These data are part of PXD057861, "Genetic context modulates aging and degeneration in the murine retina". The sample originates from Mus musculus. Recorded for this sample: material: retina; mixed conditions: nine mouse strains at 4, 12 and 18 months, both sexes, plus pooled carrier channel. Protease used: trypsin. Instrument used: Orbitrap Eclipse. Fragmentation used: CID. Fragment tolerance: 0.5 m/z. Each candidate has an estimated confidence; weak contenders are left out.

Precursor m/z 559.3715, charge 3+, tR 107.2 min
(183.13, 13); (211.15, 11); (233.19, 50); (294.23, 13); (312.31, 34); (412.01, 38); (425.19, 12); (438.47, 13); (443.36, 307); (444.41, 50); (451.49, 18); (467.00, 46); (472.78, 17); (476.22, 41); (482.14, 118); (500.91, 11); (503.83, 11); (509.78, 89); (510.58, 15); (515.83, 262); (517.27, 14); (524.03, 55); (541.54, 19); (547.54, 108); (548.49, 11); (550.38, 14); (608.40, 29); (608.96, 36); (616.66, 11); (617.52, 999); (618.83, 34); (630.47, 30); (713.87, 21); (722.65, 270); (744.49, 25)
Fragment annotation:
233.19 y2 +TI
443.36 y4 +PI
467.00 y6^2 +GK[+304.2071]
524.03 y7^2 +N
630.47 b3 +[+304.2071]-LVI
744.49 b4 +N
617.52 b6^2 +GK[+304.2071]
722.65 b8^2 +PI
608.40 b6-H2O^2
444.41 y4 13C
Top hit: [+304.2071]-LVINGK[+304.2071]PITI
Conf.: 0.99
Mods: a TMTpro tag on the N-terminus and a TMTpro tag on K6
Elemental formula: C66[13C]14H140N14[15N]4O19
Explained intensity: 65%
Bonds covered: 4 of 9
Order taken from the database: L1-I3, G5-K6, P7-I8, T9-I10